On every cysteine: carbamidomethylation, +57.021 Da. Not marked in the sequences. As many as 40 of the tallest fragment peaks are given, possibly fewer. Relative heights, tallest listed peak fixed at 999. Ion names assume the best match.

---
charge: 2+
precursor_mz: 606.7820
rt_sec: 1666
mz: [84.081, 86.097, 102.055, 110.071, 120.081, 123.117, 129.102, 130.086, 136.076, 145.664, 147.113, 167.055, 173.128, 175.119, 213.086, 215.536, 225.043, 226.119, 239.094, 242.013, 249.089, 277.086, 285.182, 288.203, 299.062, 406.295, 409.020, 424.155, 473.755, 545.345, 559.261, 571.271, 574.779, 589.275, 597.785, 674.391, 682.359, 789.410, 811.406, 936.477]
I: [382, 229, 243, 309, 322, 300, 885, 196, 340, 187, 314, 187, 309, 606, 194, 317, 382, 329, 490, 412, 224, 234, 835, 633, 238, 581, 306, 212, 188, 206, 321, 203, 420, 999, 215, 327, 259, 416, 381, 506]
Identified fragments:
m/z 175.12: y1 +R
m/z 288.20: y2 +L
m/z 545.35: y4 +KE
m/z 789.41: y6 +DE
m/z 936.48: y7 +F
m/z 277.09: b2 +M[Oxidation]E
m/z 424.16: b3 +F
m/z 213.09: b2-CH4SO
m/z 249.09: a2
m/z 574.78: parent-CH4SO++
m/z 84.08: imm(K-NH3)
m/z 86.10: imm(L/I)
m/z 102.06: imm(E)
m/z 120.08: imm(F)
Ranking:
  M[Oxidation]EFDEKELR	99%
Mods: oxidation on M1
Calculated mass: 1211.5492 Da
Mass error: +0.2 ppm
Backbone bonds with an ion: 5 of 8

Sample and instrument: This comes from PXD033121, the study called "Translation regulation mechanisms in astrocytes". Material from Mus musculus was analysed. Digestion protease: trypsin. Note that the data were acquired on Q Exactive HF with HCD fragmentation.